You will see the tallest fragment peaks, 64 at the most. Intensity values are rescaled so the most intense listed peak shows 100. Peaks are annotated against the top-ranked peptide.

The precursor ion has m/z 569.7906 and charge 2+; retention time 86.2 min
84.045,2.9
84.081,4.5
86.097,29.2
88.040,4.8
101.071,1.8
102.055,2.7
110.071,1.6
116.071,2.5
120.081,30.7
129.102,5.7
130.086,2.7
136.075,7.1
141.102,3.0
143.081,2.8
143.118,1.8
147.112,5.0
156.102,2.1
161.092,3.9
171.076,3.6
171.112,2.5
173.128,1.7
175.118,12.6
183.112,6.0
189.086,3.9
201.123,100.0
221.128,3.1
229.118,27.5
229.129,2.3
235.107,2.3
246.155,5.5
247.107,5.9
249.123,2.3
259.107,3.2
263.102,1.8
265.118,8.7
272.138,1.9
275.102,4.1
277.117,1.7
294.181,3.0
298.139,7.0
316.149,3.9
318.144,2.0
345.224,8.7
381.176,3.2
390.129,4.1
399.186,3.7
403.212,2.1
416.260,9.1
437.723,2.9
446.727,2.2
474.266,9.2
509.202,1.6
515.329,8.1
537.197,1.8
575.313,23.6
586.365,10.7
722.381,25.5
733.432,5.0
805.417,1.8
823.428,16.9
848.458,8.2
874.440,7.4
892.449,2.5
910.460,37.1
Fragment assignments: y1 +R = 175.12 | y2 +A = 246.16 | y3 +V = 345.22 | y4 +E = 474.27 | y5 +T = 575.31 | y6 +F = 722.38 | y7 +T = 823.43 | y8 +S = 910.46 | b2 +DL = 229.12 | b3 +S = 316.15 | y2-NH3 = 229.13 | y7-H2O = 805.42 | y7-H2O++ = 403.21 | y8-H2O = 892.45 | y8-H2O++ = 446.73 | b3-H2O = 298.14 | b4-H2O = 399.19 | a1 = 88.04 | a2 = 201.12 | int VA-CO = 143.12 | int ST-CO = 161.09 | int ST-H2O = 171.08 | int VA = 171.11 | int ST = 189.09 | int TF-CO = 221.13 | int TF = 249.12 | immonium E-H2O = 84.05 | immonium L/I = 86.10 | immonium E = 102.06 | immonium F = 120.08
Potential peptides:
* DLSTFTEVAR (confidence 99%)
Formula: C49H79N13O18; Theoretical neutral mass: 1137.5666 Da; Precursor error: +0.0 ppm; Share of listed intensity explained: 73%; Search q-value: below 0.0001; Protein match: Plakophilin 3a (PKP3, A0A671U3G5); Location: 634-643; Observed mass: 1137.567 Da
Looks chimeric with: EYDFAVAVAR, 2+, precursor 570.79. Ions: y4 = 416.26 | y5 = 515.33 | y6 = 586.37 | y7 = 733.43 | y8 = 848.46

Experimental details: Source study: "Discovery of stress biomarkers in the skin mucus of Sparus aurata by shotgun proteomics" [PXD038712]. The sample was prepared from Sparus aurata. Recorded for this sample: material: skin mucus; treatment: hypoxia. Peptides were produced with trypsin as the protease. The spectra were recorded on Q Exactive.